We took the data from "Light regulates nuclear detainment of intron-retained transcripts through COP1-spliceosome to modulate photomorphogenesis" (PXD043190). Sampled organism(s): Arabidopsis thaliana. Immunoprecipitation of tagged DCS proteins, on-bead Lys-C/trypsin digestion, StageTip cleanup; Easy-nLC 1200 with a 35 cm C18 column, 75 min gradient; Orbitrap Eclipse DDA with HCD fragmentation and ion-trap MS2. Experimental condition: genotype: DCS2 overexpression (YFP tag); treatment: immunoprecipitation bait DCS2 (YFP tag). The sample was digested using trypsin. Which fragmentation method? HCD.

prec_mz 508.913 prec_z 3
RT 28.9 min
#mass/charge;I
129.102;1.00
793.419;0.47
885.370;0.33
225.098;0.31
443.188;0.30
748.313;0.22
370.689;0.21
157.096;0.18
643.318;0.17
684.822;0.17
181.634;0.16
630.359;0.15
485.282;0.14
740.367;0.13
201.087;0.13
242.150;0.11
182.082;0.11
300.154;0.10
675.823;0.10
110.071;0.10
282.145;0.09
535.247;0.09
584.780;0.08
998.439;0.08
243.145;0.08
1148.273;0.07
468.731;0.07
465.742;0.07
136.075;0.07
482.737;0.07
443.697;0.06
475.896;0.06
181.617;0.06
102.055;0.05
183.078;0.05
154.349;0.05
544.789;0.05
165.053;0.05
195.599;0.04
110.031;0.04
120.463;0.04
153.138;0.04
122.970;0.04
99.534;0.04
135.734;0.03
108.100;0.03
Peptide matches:
* GVEAVAIHGGKDQED, 90%
Calculated mass: 1523.7216 Da
Intensity explained: 53%
Bonds covered: 6 of 14
Measured neutral mass: 1523.717 Da
Peptide ends: one end was not made by the enzyme
Order not fixed by the main ion series: G1-V2, E3-A4, G9-D15
Identified fragments: 748.313: y7, 885.370: y8, 443.188: y8++, 998.439: y9, 535.247: y10++, 584.780: y11++, 684.822: y13++, 157.096: b2, 675.823: y13-H2O++, 129.102: a2, 183.078: EA-H2O internal, 201.087: EA internal, 242.150: AVA internal, 243.145: GGK internal, 282.145: VEA-H2O internal, 300.154: VEA internal, 102.055: E immonium, 110.071: H immonium